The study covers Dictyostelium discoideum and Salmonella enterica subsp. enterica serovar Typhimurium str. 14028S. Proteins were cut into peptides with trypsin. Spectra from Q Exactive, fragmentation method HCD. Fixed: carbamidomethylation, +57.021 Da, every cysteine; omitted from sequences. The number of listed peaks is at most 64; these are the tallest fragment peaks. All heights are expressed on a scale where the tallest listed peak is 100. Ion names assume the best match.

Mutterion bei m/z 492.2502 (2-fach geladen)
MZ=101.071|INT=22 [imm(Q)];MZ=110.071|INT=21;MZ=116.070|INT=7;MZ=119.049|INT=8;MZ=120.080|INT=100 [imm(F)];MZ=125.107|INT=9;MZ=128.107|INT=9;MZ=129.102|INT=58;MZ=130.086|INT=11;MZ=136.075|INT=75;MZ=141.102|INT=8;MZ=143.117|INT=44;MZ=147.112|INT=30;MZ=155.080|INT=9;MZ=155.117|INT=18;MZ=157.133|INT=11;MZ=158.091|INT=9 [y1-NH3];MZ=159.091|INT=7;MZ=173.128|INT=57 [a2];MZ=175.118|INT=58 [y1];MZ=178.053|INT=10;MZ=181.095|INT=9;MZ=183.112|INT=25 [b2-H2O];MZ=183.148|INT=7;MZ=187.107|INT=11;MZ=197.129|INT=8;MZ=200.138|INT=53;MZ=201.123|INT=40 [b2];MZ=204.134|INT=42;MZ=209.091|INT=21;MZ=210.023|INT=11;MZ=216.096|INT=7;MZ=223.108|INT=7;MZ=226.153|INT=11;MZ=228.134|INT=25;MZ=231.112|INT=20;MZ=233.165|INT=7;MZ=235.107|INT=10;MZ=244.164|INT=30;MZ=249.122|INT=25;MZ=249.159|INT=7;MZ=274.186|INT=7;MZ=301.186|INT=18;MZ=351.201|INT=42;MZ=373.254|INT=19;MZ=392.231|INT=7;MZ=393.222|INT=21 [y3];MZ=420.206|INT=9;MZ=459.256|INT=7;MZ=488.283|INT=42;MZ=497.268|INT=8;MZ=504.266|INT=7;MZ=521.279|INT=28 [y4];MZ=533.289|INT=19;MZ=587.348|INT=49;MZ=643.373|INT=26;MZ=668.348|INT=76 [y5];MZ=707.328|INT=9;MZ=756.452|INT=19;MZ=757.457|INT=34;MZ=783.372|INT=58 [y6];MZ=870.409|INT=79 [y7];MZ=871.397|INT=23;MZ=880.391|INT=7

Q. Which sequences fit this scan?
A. LSDFQFAR [confident, 99%]